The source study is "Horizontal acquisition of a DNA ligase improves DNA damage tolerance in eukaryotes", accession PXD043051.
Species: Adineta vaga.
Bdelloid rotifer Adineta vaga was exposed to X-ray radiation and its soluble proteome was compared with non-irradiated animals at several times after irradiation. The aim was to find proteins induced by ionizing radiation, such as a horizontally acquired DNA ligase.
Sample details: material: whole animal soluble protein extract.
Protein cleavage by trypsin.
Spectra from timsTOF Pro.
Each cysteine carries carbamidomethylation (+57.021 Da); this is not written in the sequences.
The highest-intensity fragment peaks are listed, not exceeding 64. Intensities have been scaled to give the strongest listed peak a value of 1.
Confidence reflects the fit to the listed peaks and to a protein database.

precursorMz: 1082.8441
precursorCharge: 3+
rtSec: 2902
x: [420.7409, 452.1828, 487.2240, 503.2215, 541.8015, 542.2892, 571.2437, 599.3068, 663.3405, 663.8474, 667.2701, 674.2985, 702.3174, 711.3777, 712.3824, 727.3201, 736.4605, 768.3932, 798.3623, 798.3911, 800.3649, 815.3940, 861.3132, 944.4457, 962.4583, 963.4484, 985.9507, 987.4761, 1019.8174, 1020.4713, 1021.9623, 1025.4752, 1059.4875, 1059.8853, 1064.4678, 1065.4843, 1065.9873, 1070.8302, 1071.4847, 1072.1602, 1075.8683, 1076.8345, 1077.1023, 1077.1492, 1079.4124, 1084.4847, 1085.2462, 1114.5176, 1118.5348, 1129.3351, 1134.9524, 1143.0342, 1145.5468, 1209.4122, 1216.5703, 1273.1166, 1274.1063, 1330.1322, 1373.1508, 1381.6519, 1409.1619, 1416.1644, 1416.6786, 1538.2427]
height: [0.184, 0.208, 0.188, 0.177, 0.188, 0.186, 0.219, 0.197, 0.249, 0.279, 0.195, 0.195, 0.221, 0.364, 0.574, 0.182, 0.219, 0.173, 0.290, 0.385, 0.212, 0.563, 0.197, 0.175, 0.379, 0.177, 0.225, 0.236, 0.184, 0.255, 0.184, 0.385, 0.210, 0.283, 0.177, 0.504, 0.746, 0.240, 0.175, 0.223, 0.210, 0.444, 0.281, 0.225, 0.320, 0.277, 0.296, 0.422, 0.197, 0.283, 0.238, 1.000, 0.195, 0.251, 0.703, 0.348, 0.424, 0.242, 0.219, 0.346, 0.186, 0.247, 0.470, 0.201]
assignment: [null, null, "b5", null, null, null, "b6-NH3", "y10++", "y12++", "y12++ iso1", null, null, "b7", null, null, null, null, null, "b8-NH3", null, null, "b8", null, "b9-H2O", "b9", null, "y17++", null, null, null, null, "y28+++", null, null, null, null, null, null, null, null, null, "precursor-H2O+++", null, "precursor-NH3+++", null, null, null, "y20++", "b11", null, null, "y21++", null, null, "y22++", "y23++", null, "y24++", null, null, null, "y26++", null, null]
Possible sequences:
* TADQATNLFGVSAEEEEEGAEDKKPPVNDR: 90%
Elemental formula: C135H212N38O55
Calculated monoisotopic mass: 3245.4960 Da
Precursor mass error: +4.4 ppm
Explained intensity: 39%
Backbone bonds with an ion: 12 of 29
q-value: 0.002
Neutral mass: 3245.510 Da